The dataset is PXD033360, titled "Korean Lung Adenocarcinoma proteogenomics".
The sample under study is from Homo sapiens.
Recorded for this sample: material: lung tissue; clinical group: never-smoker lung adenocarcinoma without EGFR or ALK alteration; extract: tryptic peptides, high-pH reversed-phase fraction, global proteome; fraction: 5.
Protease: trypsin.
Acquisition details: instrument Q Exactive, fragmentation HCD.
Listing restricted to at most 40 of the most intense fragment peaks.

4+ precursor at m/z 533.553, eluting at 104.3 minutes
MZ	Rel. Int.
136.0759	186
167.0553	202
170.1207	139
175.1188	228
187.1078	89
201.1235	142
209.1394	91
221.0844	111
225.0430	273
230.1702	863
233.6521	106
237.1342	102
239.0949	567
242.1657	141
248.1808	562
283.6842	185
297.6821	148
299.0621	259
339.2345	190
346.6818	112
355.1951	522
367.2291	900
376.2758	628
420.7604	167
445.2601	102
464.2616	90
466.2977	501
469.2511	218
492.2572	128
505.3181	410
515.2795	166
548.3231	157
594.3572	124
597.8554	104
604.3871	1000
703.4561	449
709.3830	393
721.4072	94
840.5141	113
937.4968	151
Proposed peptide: (tmt)-HVQDIDVGPTHVVEK(tmt)
Certainty: confident, 99%
Elemental formula: C89[13C]8H157N23[15N]2O28 | Calculated mass: 2130.1839 Da | Intensity explained: 67% | Observed mass: 2130.183 Da
Interpreted peaks: y1 (376.2758) | y2 (505.3181) | y3 (604.3871) | y4 (703.4561) | y5 (840.5141) | y5 2+ (420.7604) | y8 2+ (548.3231) | y9 2+ (597.8554) | b1 (367.2291) | b2 (466.2977) | b2 2+ (233.6521) | b3 (594.3572) | b3 2+ (297.6821) | b4 (709.3830) | b4 2+ (355.1951) | b6 (937.4968) | b6 2+ (469.2511) | b4-NH3 2+ (346.6818) | a1 (339.2345) | internal HV-CO (209.1394) | internal HV (237.1342) | tag ion (230.1702)